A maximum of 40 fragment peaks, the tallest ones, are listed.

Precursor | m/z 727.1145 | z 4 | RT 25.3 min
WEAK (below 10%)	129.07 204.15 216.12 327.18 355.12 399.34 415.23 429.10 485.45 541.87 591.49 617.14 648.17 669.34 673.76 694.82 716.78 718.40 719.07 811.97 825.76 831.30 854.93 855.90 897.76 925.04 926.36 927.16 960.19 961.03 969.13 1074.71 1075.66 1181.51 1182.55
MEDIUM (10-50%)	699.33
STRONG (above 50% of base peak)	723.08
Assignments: 399.34 = y8^2+; 485.45 = y10^2+; 591.49 = y12^2+; 925.04 = y18^2+; 617.14 = y18^3+; 716.78 = y21^3+; 897.76 = y26^3+; 216.12 = b2; 415.23 = b4; 969.13 = b18^2+; 129.07 = y1-18; 960.19 = b18-18^2+
Proposed peptide: QSQAQSKPTTPEKAELPN[+0.9840]GDHAQSGLGK [good]
Modifications: deamidation on N18
Chemical formula: C121H197N37O46
Monoisotopic mass: 2904.4213 Da
Mass error: +2.6 ppm
Matched intensity: 19%
Cleavages seen: 7 of 27
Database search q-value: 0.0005
Protein: Brefeldin A-inhibited guanine nucleotide-exchange protein 2 (Arfgef2, A2A5R2)
Precursor neutral mass: 2904.429 Da
Residues whose order the peaks leave open: Q1-S2, Q3-A4, Q5-K7, P8-T10, P11-L16, P17-N18, G19-D20, H21-K28

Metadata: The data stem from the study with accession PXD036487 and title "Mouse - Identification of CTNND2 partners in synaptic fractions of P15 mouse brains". Species of origin: Mus musculus. Experimental condition: strain: Swiss; material: brain synaptic membrane fraction; time: postnatal day 15. enzyme=trypsin. Instrument: Orbitrap Fusion (fragmentation by HCD). Expect fragment mass errors of up to 0.5 m/z.